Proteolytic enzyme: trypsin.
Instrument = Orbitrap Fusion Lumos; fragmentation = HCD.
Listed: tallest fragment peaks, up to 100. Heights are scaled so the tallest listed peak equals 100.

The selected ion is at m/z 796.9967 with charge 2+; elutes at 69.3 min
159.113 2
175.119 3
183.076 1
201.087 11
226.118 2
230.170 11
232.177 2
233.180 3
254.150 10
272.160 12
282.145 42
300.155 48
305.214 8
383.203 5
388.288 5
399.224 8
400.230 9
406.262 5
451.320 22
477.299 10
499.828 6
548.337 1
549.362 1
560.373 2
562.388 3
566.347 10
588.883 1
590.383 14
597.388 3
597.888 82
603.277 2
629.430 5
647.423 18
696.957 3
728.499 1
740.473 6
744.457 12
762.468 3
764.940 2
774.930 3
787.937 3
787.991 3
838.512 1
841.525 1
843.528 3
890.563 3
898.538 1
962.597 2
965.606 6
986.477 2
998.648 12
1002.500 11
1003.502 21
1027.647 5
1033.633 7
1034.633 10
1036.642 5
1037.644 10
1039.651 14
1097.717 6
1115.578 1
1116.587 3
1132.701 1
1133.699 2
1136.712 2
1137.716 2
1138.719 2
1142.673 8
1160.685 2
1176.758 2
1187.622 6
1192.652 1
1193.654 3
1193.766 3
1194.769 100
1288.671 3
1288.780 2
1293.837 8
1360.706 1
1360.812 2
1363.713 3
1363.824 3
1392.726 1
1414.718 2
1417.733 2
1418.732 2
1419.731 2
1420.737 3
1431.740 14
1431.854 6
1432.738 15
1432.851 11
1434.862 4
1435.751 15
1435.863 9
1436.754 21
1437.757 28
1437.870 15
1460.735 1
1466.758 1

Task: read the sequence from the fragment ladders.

Precursor m/z = 796.9967, charge = 2+, neutral mass = 1591.979 Da.

y series read C-terminus first; origin at water plus a proton (19.018):
y1 451.320: +432.302 = K(+304.21)
y2 566.347: +115.027 = D
y3 998.648: +432.301 = K(+304.21)
y4 1097.717: +99.069 = V
y5 1194.769: +97.052 = P
y6 1293.837: +99.068 = V
Taking the last y ion from MH+ leaves 299.15 = perhaps L/I + W (order unknown)

b-ion ladder, read starting at the N-terminus, from a single proton (1.007):
b2 201.087: +200.080 = perhaps A + E (order unknown)
b3 300.155: +99.068 = V
b4 399.224: +99.069 = V
b ion 1027.647: +628.423 = residues not identified by this step
b ion 1142.673: +115.026 = D
Interval from the last b ion to the full peptide (MH+ less H2O): 432.30 = K(+304.21)

Sequence with mass gaps: [200.080 Da]VVPVK[TMTpro]DK[TMTpro].

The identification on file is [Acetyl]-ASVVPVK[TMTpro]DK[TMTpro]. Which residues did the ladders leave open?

- [Acetyl]-AS: calculated 200.080, observed 200.080
Calculated mass 1591.979 Da; observed 1591.979 Da.

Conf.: 99%
Fragment annotation: 183.076 b(2)-H2O+, 201.087 b(2)+, 272.160 a(3)+, 282.145 b(3)-H2O+, 300.155 b(3)+, 305.214 cleaved tag, 399.224 b(4)+, 451.320 y(1)+, 548.337 y(2)-H2O+, 549.362 y(4)++, 566.347 y(2)+, 588.883 y(5)-H2O++, 597.888 y(5)++, 629.430 internal-PVK[TMTpro], 647.423 y(6)++, 696.957 y(7)++, 728.499 internal-VPVK[TMTpro], 740.473 y(8)++, 744.457 internal-PVK[TMTpro]D, 787.991 precursor-H2O++, 998.648 y(3)+, 1027.647 b(7)+, 1097.717 y(4)+, 1142.673 b(8)+, 1176.758 y(5)-H2O+, 1194.769 y(5)+, 1293.837 y(6)+
Probably mixed in: [TMTpro]-TAIPFTQEPQR, charge 2, m/z 796.44; its peaks: 175.119 y(1)+, 400.230 y(3)+, 477.299 b(2)+, 590.383 b(3)+, 1002.500 y(8)+, 1115.578 y(9)+, 1192.652 b(8)+